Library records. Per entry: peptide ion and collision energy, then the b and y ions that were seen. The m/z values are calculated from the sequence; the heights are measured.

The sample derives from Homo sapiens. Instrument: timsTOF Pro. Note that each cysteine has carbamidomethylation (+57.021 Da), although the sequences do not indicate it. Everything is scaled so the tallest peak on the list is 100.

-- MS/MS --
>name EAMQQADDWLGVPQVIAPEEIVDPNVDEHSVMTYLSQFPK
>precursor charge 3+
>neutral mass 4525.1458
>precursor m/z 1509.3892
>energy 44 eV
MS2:
{606.325, 51} [y5];{659.282, 47} [b6];{996.480, 19} [y17++];{1053.994, 57} [y18++];{1075.415, 60} [b9];{1188.499, 53} [b10];{1245.521, 8} [b11];{1337.639, 100} [y23++]
{1344.589, 15} [b12]

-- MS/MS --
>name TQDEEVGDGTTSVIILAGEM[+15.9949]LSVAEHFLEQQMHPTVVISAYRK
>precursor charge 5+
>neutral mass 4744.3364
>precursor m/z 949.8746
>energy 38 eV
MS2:
{345.140, 75} [b3];{474.183, 51} [b4];{603.226, 84} [b5];{624.346, 22} [y5];{635.867, 24} [y11++];{702.294, 43} [b6];{759.316, 100} [b7];{874.342, 63} [b8]
{931.364, 74} [b9];{1032.412, 70} [b10];{1133.459, 45} [b11];{1133.668, 65} [y10];{1319.560, 59} [b13];{1432.644, 51} [b14]

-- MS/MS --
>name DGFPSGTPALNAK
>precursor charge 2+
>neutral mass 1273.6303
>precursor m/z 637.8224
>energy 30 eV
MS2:
{417.177, 100} [b4];{445.277, 63} [y4];{504.209, 27} [b5];{516.314, 40} [y5];{613.367, 100} [y6];{662.278, 8} [b7];{714.414, 52} [y7];{771.436, 25} [y8]
{830.368, 49} [b9];{858.468, 54} [y9];{943.452, 35} [b10];{955.521, 45} [y10]

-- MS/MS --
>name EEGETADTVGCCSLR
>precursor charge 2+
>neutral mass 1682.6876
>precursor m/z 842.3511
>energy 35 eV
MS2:
{259.092, 19} [b2];{288.203, 34} [y2];{316.114, 28} [b3];{375.235, 45} [y3];{445.157, 33} [b4];{535.266, 17} [y4];{546.204, 21} [b5];{617.241, 64} [b6]
{695.296, 31} [y5];{732.268, 37} [b7];{752.318, 100} [y6];{833.316, 27} [b8];{851.386, 36} [y7];{932.384, 28} [b9];{952.434, 52} [y8];{989.406, 25} [b10]
{1067.461, 49} [y9];{1138.498, 28} [y10];{1149.436, 11} [b11];{1239.546, 25} [y11];{1425.610, 9} [y13]

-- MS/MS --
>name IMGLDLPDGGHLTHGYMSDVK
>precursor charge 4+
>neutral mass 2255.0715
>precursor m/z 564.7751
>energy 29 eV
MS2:
{245.132, 58} [b2];{246.181, 100} [y2];{302.153, 57} [b3];{448.240, 30} [y4];{468.716, 43} [y8++];{530.264, 25} [b5];{579.281, 26} [y5];{643.348, 26} [b6]
{644.311, 65} [y11++];{672.822, 31} [y12++];{701.333, 28} [y13++];{742.344, 58} [y6];{758.846, 49} [y14++];{799.365, 59} [y7];{807.372, 26} [y15++];{863.914, 46} [y16++]
{921.428, 21} [y17++];{936.424, 35} [y8];{1006.481, 36} [y19++];{1037.472, 21} [y9];{1150.556, 27} [y10]

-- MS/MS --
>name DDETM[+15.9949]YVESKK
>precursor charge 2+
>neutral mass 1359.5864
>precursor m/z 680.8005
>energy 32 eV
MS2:
{360.104, 80} [b3];{362.240, 100} [y3];{461.151, 39} [b4];{491.282, 38} [y4];{590.351, 45} [y5]

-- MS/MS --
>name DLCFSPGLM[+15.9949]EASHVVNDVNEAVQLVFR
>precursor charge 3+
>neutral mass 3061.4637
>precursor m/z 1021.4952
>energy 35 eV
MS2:
{322.187, 50} [y2];{389.149, 91} [b3];{421.256, 47} [y3];{534.340, 89} [y4];{623.249, 60} [b5];{662.398, 47} [y5];{751.902, 92} [y13++];{761.467, 70} [y6]
{832.504, 18} [y7];{994.448, 84} [b18++];{1013.521, 74} [y18++];{1051.469, 71} [b19++];{1075.589, 83} [y9];{1087.039, 93} [y19++];{1201.044, 90} [b22++];{1220.618, 100} [y22++]
{1264.134, 54} [y23++];{1265.073, 75} [b23++];{1289.685, 45} [y11];{1371.149, 72} [b25++]

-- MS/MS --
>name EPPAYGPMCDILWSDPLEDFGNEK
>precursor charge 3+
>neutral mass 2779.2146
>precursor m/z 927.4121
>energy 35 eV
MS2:
{524.751, 94} [y9++];{558.256, 100} [b5];{594.288, 94} [y5];{615.277, 78} [b6];{718.820, 62} [y12++];{775.362, 64} [y13++];{838.358, 96} [y7];{951.442, 74} [y8]
{1048.495, 83} [y9];{1163.521, 30} [y10];{1231.512, 44} [b11];{1250.554, 36} [y11];{1436.633, 17} [y12]